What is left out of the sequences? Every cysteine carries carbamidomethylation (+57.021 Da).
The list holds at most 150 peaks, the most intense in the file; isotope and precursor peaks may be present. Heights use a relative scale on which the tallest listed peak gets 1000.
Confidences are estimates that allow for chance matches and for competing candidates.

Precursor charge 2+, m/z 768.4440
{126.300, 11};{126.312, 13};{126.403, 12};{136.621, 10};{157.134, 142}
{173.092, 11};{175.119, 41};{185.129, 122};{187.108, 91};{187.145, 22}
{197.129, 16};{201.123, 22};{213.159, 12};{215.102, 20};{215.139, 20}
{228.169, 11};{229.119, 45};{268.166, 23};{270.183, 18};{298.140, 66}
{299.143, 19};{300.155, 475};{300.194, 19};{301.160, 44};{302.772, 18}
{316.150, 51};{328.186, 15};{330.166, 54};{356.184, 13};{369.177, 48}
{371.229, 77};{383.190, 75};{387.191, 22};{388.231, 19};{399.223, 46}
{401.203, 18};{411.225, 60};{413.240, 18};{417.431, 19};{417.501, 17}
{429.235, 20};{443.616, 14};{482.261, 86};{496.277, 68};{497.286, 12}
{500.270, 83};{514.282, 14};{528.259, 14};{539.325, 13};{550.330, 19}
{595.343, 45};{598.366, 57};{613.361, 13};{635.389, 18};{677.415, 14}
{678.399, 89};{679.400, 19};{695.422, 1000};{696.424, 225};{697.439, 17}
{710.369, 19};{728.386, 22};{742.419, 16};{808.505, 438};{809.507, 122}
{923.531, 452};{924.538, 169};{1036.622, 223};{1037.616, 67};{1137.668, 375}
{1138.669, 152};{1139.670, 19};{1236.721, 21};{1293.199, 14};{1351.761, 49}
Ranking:
1) ALDVTIDLPPLGGVR: confident, 99%
Modified residues: none; Molecular formula: C69H118N18O21; Protein: Peroxiredoxin-5 (Prx5, Q960M4); Position in protein: 140-154; Protein's organism: Drosophila melanogaster; Precursor neutral mass: 1534.873 Da; Residues whose order the peaks leave open: A1-L2, P10-L11, G12-V14
Fragment ions:
| m/z | ion |
|---|---|
| 157.134 | a2 |
| 175.119 | y1 |
| 185.129 | b2 |
| 187.108 | int. DV-CO |
| 187.145 | int. TI-CO |
| 197.129 | int. TI-H2O |
| 201.123 | int. VT |
| 215.102 | int. DV |
| 215.139 | int. TI |
| 229.119 | int. LD |
| 268.166 | int. PLG |
| 298.140 | int. DVT-H2O |
| 299.143 | int. DVT-H2O isotope |
| 300.155 | b3 |
| 301.160 | b3 isotope |
| 316.150 | int. DVT |
| 328.186 | int. LDV |
| 330.166 | int. TID |
| 371.229 | a4 |
| 388.231 | y4 |
| 399.223 | b4 |
| 429.235 | int. LDVT |
| 482.261 | b5-H2O |
| 500.270 | b5 |
| 595.343 | b6-H2O |
| 598.366 | y6 |
| 613.361 | b6 |
| 678.399 | y7-NH3 |
| 679.400 | y7-NH3 isotope |
| 695.422 | y7 |
| 696.424 | y7 isotope |
| 710.369 | b7-H2O |
| 728.386 | b7 |
| 808.505 | y8 |
| 809.507 | y8 isotope |
| 923.531 | y9 |
| 924.538 | y9 isotope |
| 1036.622 | y10 |
| 1037.616 | y10 isotope |
| 1137.668 | y11 |
| 1138.669 | y11 isotope |
| 1139.670 | y11 2nd isotope |
| 1236.721 | y12 |
| 1351.761 | y13 |

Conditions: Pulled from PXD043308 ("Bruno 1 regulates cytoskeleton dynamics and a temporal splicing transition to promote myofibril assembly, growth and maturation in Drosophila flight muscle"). Sample species: Drosophila melanogaster. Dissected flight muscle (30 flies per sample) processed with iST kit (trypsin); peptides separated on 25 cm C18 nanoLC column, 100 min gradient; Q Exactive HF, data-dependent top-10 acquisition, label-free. Sample conditions: material: flight muscle. The proteins underwent trypsin digestion. Instrument: Q Exactive HF; fragmentation: HCD.